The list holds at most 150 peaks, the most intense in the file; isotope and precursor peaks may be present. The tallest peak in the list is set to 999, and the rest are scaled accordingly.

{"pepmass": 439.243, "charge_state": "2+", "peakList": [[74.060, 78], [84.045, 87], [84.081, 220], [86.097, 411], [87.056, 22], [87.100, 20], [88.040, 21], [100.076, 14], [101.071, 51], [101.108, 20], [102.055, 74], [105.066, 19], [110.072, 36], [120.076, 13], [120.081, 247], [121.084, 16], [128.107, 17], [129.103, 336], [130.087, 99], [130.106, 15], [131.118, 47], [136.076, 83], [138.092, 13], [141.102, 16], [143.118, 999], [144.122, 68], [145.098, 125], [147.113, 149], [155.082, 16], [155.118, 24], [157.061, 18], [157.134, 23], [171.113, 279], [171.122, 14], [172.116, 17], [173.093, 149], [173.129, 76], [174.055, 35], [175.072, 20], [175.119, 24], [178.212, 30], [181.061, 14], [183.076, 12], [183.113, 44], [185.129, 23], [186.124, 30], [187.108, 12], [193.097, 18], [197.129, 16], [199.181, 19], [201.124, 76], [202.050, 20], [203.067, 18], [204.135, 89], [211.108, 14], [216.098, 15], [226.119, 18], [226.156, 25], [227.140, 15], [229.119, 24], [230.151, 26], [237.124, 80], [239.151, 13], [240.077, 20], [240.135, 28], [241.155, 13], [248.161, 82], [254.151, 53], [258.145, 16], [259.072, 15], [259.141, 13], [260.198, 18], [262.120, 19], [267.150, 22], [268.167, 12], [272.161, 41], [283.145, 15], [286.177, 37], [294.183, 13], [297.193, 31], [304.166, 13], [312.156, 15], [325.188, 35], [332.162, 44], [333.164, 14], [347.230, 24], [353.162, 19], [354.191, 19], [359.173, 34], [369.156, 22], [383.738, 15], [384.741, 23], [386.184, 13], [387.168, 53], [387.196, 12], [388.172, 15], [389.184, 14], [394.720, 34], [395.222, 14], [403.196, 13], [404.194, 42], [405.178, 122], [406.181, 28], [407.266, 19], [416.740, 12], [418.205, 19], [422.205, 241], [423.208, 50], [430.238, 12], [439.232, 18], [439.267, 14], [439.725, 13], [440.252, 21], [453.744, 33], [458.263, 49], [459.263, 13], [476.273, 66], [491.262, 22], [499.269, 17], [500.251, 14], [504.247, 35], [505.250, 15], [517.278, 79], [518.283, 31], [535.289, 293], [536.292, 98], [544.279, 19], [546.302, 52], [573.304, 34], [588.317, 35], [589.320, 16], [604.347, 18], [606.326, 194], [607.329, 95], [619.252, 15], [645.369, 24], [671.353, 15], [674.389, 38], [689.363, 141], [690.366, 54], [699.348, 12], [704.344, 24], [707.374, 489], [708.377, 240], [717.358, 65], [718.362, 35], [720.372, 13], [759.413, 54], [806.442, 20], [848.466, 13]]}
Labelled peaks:
147.113,y1 +K
260.198,y2 +I
606.326,y5 +SGW[Oxidation]
707.374,y6 +T
354.191,y6++
171.113,b1 +[Acetyl]-K
272.161,b2 +T
129.103,y1-H2O
130.087,y1-NH3
588.317,y5-H2O
689.363,y6-H2O
254.151,b2-H2O
143.118,a1
430.238,prec-H2O++
74.060,immonium T
84.081,immonium K-NH3
86.097,immonium L/I
101.108,immonium K
87.100,immonium L/I isotope
130.106,y1-H2O isotope
144.122,a1 isotope
172.116,b1 isotope
589.320,y5-H2O isotope
607.329,y5 isotope
690.366,y6-H2O isotope
708.377,y6 isotope
Likeliest peptide: [Acetyl]-KTSGW[Oxidation]IK - near certain, 98%
Precursor neutral mass: 876.471 Da | Order not shown by the fragments: S3-W5

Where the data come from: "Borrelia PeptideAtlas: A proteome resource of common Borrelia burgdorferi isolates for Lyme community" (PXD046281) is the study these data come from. Sample origin: Borreliella burgdorferi. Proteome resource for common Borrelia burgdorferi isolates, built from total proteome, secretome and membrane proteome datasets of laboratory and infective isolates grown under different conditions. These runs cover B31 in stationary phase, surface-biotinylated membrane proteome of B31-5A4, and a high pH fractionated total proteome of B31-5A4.